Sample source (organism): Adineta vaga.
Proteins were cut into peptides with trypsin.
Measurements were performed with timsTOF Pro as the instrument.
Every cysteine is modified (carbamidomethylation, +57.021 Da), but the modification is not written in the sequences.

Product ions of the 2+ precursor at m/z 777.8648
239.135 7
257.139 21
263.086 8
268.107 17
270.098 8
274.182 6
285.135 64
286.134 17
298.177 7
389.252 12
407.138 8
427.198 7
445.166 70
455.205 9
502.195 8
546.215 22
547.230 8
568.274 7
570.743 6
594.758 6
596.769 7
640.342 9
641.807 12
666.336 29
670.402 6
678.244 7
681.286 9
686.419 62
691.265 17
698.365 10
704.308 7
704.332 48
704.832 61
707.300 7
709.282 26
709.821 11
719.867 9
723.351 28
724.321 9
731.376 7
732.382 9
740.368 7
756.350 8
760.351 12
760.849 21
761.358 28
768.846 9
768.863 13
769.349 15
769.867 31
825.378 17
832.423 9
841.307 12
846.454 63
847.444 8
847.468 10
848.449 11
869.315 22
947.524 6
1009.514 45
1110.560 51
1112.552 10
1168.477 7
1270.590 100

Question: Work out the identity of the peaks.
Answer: 389.252 y3, 686.419 y6, 846.454 y7, 1009.514 y8, 1110.560 y9, 1270.590 y10, 704.332 y11(2+), 285.135 b2, 445.166 b3, 546.215 b4, 709.282 b5, 869.315 b6, 691.265 b5-H2O, 257.139 a2, 681.286 a5, 768.863 precursor-H2O(2+), 769.349 precursor-NH3(2+), 298.177 internal PTV, 704.832 y11(2+) M+1

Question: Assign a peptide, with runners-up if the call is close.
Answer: FHCTYCPTVLTR (confidence 0.99)

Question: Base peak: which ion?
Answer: Assignment for m/z 1270.590: y10, i.e. the last 10 residues (CTYCPTVLTR), charge 1+.